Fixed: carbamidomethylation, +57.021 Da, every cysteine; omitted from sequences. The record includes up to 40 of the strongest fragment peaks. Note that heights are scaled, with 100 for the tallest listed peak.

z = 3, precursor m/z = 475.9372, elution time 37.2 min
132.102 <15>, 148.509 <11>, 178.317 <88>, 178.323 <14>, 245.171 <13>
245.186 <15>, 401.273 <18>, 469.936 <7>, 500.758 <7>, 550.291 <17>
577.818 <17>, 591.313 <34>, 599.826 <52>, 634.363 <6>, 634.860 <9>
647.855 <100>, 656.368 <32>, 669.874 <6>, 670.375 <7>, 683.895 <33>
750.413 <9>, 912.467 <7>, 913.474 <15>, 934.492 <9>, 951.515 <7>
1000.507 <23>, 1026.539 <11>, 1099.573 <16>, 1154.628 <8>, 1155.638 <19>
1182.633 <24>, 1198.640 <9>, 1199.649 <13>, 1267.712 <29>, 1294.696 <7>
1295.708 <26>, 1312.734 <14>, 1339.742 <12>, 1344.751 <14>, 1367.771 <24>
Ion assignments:
132.10 → y1
245.19 → y2
599.83 → y10 2+
1026.54 → z9
1182.63 → z10
669.87 → z11 2+
591.31 → b10 2+
1294.70 → b11
647.86 → b11 2+
245.17 → c2
401.27 → c3
750.41 → c6
913.47 → c7
1000.51 → c8
500.76 → c8 2+
1099.57 → c9
550.29 → c9 2+
656.37 → c11 2+
1339.74 → z11+H
912.47 → c7-H
469.94 → prec-H2O 3+
670.38 → z11 2+ isotope
Interpretation: ARRHPDYSVVLL [99%]
Precursor error: +0.7 ppm; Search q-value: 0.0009; Protein's organism: Homo sapiens

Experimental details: Sample source (organism): Homo sapiens. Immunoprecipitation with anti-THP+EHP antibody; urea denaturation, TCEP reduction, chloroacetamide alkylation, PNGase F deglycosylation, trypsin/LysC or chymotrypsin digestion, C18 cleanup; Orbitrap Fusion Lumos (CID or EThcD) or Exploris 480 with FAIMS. The sample: method: Orbitrap Fusion Lumos, chymotrypsin digest, EThcD. The proteins had been digested by chymotrypsin. Spectra were acquired by EThcD fragmentation.